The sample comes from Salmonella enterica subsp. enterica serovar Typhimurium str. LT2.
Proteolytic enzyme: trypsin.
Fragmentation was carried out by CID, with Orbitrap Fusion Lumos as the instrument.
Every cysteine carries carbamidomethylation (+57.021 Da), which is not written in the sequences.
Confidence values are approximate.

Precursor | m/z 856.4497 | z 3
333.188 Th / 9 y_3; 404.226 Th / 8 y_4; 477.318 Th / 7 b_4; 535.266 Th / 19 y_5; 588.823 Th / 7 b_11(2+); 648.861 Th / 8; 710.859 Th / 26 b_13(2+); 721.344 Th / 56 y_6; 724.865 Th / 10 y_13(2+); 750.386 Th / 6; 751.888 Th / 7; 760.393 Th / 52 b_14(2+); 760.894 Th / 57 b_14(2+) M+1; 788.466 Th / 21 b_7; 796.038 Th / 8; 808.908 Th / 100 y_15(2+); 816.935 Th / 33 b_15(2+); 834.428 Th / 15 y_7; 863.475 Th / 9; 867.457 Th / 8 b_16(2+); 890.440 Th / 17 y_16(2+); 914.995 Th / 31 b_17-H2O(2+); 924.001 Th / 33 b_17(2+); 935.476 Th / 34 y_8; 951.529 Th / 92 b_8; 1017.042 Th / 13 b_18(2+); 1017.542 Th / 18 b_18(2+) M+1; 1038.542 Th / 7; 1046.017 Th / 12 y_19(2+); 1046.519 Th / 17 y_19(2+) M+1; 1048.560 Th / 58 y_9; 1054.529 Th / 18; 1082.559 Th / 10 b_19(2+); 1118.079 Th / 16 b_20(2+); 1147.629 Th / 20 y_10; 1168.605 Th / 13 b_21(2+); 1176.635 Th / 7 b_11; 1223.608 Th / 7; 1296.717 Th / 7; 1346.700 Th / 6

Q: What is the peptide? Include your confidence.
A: LHILPDVYPAGDEVLTIWMATGR
How sure: 99%
Could also be: none

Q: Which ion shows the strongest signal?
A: The peak at m/z 808.908 comes from y_15(2+), that is, the last 15 residues (PAGDEVLTIWMATGR), charge 2+.

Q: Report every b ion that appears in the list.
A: b4, b7, b8, b11, b13, b14, b15, b16, b17, b18, b19, b20 and b21.